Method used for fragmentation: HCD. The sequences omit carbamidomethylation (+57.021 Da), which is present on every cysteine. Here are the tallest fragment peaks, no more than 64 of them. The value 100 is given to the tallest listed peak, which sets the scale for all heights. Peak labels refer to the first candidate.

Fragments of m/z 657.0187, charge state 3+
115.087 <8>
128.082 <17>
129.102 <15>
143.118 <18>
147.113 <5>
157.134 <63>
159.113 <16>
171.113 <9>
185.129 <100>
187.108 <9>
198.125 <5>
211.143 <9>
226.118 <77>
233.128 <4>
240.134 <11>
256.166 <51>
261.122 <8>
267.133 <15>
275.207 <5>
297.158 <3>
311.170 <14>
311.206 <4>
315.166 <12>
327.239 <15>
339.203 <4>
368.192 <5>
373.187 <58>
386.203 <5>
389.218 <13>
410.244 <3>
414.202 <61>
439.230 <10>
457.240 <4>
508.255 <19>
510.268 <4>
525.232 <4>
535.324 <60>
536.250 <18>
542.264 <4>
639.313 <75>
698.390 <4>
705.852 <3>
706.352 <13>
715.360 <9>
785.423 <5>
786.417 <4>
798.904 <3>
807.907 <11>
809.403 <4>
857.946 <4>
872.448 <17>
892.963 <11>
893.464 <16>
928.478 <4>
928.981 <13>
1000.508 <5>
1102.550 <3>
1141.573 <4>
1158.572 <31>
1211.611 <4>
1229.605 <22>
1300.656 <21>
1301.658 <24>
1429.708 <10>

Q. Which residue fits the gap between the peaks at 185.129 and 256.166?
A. The gap comes to 71.037. The residue that fits is alanine (A), residue mass 71.037.

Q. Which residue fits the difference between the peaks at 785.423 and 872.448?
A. A difference of 87.025 is observed; it matches serine (S), residue mass 87.032.

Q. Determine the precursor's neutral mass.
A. 1968.034 Da = 3 × (m/z − 1.00728).

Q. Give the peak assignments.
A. 147.113 (y1 +K), 275.207 (y2 +K), 535.324 (y4 +PY), 698.390 (y5 +Y), 785.423 (y6 +S), 872.448 (y7 +S), 1000.508 (y8 +Q), 1158.572 (y10 +GT), 1229.605 (y11 +A), 1300.656 (y12 +A), 807.907 (y15++ +SVQ), 892.963 (y17++ +AV), 928.478 (y18++ +A), 185.129 (b2 +IA), 256.166 (b3 +A), 129.102 (y1-H2O), 1211.611 (y11-H2O), 705.852 (y13-H2O++), 706.352 (y13-NH3++), 798.904 (y15-H2O++), 157.134 (a2), 143.118 (int AV-CO), 159.113 (int VS-CO), 171.113 (int AV), 187.108 (int VS), 233.128 (int YP-CO), 261.122 (int YP), 297.158 (int SVQ-H2O), 315.166 (int SVQ), 386.203 (int SVQA), 389.218 (int PYK), 893.464 (y17++ isotope), 1301.658 (y12 isotope)

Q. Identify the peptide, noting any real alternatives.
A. IAAVSVQAAGTQSSYPYKK
Confidence in the match: 0.99

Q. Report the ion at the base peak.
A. m/z 185.129 is assigned as b2, that is, the first 2 residues (IA), charge 1+.

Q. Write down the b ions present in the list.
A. b2 and b3.

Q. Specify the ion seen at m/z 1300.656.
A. The peak at m/z 1300.656 comes from y12, that is, the last 12 residues (AAGTQSSYPYKK), charge 1+.

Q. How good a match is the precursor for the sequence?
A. The calculated m/z is 657.0178, so the error is +1.3 ppm.